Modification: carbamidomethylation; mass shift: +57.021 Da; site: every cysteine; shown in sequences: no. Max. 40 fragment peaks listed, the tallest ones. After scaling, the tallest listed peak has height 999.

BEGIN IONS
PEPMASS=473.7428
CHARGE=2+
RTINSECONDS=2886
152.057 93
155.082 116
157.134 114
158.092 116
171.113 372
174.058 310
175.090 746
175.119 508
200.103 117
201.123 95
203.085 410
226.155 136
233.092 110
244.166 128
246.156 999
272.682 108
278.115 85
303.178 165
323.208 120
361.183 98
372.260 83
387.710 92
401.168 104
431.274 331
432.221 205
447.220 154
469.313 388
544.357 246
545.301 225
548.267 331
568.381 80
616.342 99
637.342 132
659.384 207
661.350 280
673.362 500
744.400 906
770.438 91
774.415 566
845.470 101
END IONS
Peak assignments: 175.119 -> y1 +R; 246.156 -> y2 +A; 361.183 -> y3 +D; 432.221 -> y4 +A; 545.301 -> y5 +L; 616.342 -> y6 +A; 673.362 -> y7 +G; 744.400 -> y8 +A; 203.085 -> b2 +AM; 158.092 -> y1-NH3; 175.090 -> a2; 200.103 -> internal AGA
Peptide matches:
- AMAGALADAR [99%]
Monoisotopic mass: 945.4702 Da | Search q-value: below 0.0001 | Source protein: Nodulation protein E (SPO1932, Q5LS38) | Organism: Ruegeria pomeroyi | Precursor neutral mass: 945.471 Da | Order not fixed by the main ion series: A1-M2

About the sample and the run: The study's record names Alteromonas macleodii and Ruegeria pomeroyi DSS-3. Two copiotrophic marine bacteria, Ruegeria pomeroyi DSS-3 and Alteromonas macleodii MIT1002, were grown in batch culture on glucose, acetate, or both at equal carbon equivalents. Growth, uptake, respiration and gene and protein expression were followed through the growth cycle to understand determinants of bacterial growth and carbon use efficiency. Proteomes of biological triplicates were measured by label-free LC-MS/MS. Experimental condition: strain: DSS-3; material: cells; medium: glucose + acetate. Peptides were generated by digestion with trypsin. The instrument in this experiment was Orbitrap Fusion.